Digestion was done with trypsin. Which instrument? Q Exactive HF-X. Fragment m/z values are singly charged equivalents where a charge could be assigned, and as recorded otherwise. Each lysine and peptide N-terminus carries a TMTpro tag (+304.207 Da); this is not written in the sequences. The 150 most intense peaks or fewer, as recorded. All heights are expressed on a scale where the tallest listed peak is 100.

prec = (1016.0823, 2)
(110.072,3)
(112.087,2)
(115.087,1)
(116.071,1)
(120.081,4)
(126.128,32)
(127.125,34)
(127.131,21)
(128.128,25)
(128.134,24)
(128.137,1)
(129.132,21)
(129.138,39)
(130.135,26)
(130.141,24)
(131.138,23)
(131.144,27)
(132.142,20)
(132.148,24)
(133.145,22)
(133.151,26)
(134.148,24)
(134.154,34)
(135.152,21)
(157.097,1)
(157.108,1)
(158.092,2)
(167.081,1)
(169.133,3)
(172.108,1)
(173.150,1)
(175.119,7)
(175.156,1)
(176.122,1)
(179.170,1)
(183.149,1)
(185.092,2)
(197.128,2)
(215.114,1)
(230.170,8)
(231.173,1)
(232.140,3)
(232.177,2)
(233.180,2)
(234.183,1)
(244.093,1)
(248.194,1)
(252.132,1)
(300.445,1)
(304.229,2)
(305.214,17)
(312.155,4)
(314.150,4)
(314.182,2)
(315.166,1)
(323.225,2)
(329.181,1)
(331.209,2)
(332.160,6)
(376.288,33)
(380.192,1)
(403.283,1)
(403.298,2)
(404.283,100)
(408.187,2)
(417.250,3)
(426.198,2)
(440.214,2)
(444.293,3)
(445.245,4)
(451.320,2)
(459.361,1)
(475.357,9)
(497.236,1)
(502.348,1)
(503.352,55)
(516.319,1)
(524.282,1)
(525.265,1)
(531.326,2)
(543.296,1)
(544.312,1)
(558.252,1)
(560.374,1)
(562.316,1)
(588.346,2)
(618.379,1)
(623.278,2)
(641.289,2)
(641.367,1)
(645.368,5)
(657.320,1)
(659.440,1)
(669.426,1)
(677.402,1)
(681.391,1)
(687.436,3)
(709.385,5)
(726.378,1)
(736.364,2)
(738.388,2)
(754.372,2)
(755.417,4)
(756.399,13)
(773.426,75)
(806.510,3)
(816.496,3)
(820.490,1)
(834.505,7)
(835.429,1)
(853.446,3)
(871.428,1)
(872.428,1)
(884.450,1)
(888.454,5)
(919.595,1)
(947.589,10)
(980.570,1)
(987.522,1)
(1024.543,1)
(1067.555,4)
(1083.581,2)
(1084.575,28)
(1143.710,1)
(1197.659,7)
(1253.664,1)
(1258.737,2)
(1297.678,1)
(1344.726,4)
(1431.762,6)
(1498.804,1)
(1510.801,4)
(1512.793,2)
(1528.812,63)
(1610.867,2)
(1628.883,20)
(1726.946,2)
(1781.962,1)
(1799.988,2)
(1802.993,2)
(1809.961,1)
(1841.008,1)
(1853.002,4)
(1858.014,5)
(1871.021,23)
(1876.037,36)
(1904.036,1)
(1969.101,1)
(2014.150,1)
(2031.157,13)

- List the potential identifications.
  VVPSFLPVDQGGSLVGR
Probability: 0.99

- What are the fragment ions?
  112.087 [imm. R-NH3] | 120.081 [imm. F] | 126.128 [reporter ion] | 127.125 [reporter ion] | 127.131 [reporter ion] | 128.128 [reporter ion] | 128.134 [reporter ion] | 128.137 [reporter ion] | 129.132 [reporter ion] | 129.138 [reporter ion] | 130.135 [reporter ion] | 130.141 [reporter ion] | 131.138 [reporter ion] | 131.144 [reporter ion] | 132.142 [reporter ion] | 132.148 [reporter ion] | 133.145 [reporter ion] | 133.151 [reporter ion] | 134.148 [reporter ion] | 134.154 [reporter ion] | 135.152 [reporter ion] | 157.097 [internal VG] | 157.108 [y1-H2O] | 158.092 [y1-NH3] | 167.081 [internal PS-H2O] | 169.133 [internal VP-CO] | 175.119 [y1] | 176.122 [y1 M+1] | 185.092 [internal PS] | 197.128 [internal VP] | 215.114 [y2-NH3] | 232.140 [y2] | 244.093 [internal DQ] | 305.214 [whole tag] | 312.155 [internal PVD] | 314.150 [internal PSF-H2O] | 314.182 [y3-NH3] | 315.166 [internal GGSL] | 331.209 [y3] | 332.160 [internal PSF] | 376.288 [a1] | 404.283 [b1] | 440.214 [internal PVDQ] | 444.293 [y4] | 445.245 [internal PSFL] | 475.357 [a2] | 497.236 [internal PVDQG] | 503.352 [b2] | 531.326 [y5] | 588.346 [y6] | 641.367 [internal PSFLPV] | 645.368 [y7] | 659.440 [a4] | 669.426 [b4-H2O] | 687.436 [b4] | 755.417 [y8-H2O] | 756.399 [y8-NH3] | 773.426 [y8] | 806.510 [a5] | 816.496 [b5-H2O] | 834.505 [b5] | 871.428 [y9-NH3] | 872.428 [y9-NH3 M+1] | 888.454 [y9] | 919.595 [a6] | 947.589 [b6] | 987.522 [y10] | 1067.555 [y11-NH3] | 1084.575 [y11] | 1143.710 [b8] | 1197.659 [y12] | 1258.737 [b9] | 1344.726 [y13] | 1431.762 [y14] | 1510.801 [y15-H2O] | 1528.812 [y15] | 1610.867 [y16-NH3] | 2031.157 [p]

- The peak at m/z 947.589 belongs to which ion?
  The peak at m/z 947.589 comes from b6, that is, the first 6 residues (VVPSFL), charge 1+.

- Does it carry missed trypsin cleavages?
  Zero missed sites.

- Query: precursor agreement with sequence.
  m/z (calc) = 1016.0815; error = +0.8 ppm.

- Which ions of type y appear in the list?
  y1, y2, y3, y4, y5, y6, y7, y8, y9, y10, y11, y12, y13, y14 and y15.